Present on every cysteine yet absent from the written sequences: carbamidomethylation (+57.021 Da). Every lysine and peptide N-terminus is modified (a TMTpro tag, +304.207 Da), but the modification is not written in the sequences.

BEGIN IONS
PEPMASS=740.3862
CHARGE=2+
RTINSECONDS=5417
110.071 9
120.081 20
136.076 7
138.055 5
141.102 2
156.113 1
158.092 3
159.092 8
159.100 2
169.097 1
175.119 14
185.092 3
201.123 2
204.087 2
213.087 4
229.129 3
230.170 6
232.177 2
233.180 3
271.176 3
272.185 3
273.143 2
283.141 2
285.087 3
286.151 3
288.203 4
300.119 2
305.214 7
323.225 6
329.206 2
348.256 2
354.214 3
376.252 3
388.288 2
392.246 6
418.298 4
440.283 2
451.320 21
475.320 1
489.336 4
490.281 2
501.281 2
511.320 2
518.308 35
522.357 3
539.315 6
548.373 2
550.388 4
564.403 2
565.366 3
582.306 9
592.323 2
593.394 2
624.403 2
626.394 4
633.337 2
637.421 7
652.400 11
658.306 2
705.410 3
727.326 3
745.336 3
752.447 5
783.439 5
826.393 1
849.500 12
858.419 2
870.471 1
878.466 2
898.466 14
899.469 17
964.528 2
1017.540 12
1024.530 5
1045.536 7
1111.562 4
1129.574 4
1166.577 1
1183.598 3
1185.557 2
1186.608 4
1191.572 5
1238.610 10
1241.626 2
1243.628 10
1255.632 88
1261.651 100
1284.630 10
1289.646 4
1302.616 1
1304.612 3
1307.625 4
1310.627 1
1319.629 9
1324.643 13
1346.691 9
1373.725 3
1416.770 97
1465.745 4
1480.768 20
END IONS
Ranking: {"SFLMDFM(+15.99)LR": 0.90}
Mass error: -0.5 ppm
Share of listed intensity explained: 21%
Bonds covered: 8 of 8
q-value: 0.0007
Neutral mass: 1478.758 Da
Identified fragments:
120.081 → immonium F
158.092 → y1-NH3
175.119 → y1
271.176 → y2-NH3
283.141 → y4-NH3++
288.203 → y2
305.214 → whole tag
392.246 → b1
511.320 → a2
518.308 → y4-CH4SO
539.315 → b2
582.306 → y4
624.403 → a3
633.337 → y5-CH4SO
652.400 → b3
783.439 → b4
870.471 → a5
898.466 → b5
1017.540 → a6
1024.530 → y8-CH4SO
1045.536 → b6

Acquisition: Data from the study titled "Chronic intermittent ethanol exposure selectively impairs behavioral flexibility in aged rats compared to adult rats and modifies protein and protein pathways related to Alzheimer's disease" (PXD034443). Sample source (organism): Rattus norvegicus. Young adult (8 weeks) and aged (70 weeks) rats received ethanol or water by gavage every other day ten times, then were tested for spatial memory and behavioral flexibility. Hippocampal proteomes and phosphoproteomes were compared between ethanol- and water-treated rats within each age group using TMTpro multiplexing, with one plex per age group fractionated into many runs. Sample details: material: hippocampus; time: young adult (8 weeks old at start); tmt mix: ethanol gavage and water gavage rats; fraction: 17. Protease: trypsin. The instrument used was Q Exactive HF.